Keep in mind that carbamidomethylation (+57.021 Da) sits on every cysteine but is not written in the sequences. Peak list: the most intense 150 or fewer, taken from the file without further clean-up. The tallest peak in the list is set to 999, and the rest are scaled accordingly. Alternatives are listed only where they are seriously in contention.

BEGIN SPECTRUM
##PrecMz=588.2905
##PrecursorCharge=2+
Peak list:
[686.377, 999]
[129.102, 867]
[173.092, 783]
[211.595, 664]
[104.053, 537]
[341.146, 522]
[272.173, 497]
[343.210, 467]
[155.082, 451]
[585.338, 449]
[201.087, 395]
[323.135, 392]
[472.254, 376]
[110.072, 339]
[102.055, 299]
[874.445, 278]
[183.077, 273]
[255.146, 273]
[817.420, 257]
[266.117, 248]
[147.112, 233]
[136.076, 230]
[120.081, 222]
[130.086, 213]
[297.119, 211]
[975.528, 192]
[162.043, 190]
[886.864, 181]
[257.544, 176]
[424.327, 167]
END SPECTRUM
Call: EATGMTLEAPR (very high)
Modifications: none
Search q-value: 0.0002
Residues whose order the peaks leave open: E1-A2, P10-R11
Marked peaks:
272.173 → y_2
343.210 → y_3
472.254 → y_4
585.338 → y_5
686.377 → y_6
817.420 → y_7
874.445 → y_8
201.087 → b_2
255.146 → y_2-NH3
183.077 → b_2-H2O
341.146 → b_4-H2O
102.055 → a_1
173.092 → a_2
104.053 → immonium M

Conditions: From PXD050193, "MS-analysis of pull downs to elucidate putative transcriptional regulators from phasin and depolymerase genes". The sample was prepared from Cupriavidus necator H16. The sample: strain: Re2058/pCB113 (derived from H16); material: promoter pull-down eluate from crude protein extract; medium: mineral salts medium with canola oil and urea; treatment: promoter DNA pull-down. Cleavage enzyme: trypsin. The measurements were made on Q Exactive HF. The software merged each recognised isotope cluster into one peak at charge 1.